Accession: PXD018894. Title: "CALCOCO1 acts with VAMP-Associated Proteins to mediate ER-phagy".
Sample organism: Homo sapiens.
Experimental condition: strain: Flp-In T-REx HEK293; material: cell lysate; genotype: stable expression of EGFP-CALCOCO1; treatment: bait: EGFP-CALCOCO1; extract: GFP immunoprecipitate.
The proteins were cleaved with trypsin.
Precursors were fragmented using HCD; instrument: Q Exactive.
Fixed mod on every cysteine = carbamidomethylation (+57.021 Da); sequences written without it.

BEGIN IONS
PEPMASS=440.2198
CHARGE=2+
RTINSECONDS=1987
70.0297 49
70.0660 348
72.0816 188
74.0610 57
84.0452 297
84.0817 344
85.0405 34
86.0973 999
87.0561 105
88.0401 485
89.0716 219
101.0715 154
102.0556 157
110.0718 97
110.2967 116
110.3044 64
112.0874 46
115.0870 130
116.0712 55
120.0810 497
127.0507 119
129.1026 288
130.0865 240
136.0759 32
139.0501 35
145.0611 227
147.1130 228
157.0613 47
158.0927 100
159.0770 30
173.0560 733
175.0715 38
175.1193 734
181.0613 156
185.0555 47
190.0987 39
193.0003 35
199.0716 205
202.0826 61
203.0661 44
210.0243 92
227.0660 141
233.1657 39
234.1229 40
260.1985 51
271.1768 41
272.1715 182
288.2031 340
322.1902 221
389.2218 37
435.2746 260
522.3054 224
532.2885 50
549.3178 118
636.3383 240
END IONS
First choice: DGASNIFR - secure, 99%
Elemental formula: C37H58N12O13; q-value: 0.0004; Protein match: Carboxyl-terminal PDZ ligand of neuronal nitric oxide synthase protein (NOS1AP, O75052); Residues: 135-142; Protein's organism: Homo sapiens; Residues whose order the peaks leave open: D1-G2
Annotation: 175.1193 y1 +R | 322.1902 y2 +F | 435.2746 y3 +I | 549.3178 y4 +N | 636.3383 y5 +S | 173.0560 b2 +DG | 158.0927 y1-NH3 | 532.2885 y4-NH3 | 88.0401 a1 | 145.0611 a2 | 159.0770 int AS | 202.0826 int SN | 86.0973 immonium L/I | 87.0561 immonium N | 112.0874 immonium R-NH3 | 120.0810 immonium F